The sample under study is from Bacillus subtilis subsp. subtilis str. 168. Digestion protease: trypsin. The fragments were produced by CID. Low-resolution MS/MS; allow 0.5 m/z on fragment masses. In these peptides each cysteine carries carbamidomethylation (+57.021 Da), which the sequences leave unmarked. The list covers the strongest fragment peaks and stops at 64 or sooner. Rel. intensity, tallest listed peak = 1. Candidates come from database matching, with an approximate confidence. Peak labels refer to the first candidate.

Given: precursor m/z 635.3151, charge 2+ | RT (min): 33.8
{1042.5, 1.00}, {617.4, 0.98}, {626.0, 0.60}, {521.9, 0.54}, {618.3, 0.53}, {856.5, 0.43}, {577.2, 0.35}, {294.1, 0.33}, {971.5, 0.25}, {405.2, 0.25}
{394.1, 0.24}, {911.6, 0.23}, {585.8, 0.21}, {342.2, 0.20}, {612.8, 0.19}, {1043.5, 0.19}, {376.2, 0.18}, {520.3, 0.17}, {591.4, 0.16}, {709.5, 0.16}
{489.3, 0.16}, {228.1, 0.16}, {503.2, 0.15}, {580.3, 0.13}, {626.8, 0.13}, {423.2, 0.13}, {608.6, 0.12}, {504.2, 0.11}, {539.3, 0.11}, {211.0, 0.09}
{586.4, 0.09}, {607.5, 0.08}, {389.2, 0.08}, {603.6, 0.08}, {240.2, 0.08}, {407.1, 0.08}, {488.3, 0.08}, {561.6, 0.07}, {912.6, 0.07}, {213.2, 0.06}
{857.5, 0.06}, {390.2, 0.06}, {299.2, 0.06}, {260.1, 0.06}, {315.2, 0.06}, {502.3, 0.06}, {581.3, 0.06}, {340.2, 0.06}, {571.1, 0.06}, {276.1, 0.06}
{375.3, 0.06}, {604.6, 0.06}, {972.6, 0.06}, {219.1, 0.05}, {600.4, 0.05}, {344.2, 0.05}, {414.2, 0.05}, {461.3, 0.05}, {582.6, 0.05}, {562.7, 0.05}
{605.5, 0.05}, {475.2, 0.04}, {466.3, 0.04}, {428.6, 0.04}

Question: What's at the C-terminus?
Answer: Arginine (R).

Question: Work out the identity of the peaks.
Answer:
y3+ +YKR: 466.3
y4+ +N: 580.3
y5+ +E: 709.5
y6+ +F: 856.5
y7+ +D: 971.5
y8+ +A: 1042.5
y8++: 521.9
y9++ +Q: 585.8
b2+ +VQ: 228.1
b3+ +A: 299.2
b4+ +D: 414.2
precursor-H2O++: 626.0
y4+ isotope: 581.3
y6+ isotope: 857.5
y7+ isotope: 972.6
y8+ isotope: 1043.5

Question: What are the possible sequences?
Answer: VQADFENYKR 99%

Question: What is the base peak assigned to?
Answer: m/z 1042.5, ion y8+, the last 8 residues (ADFENYKR), charge 1+.

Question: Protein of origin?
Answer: Protein GrpE (grpE, P15874), residues 59 to 68.

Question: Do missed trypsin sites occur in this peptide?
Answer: No cut occurred after K9, so the count is 1.

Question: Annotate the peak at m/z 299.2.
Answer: What appears at m/z 299.2 is b3+, namely the first 3 residues (VQA), charge 1+.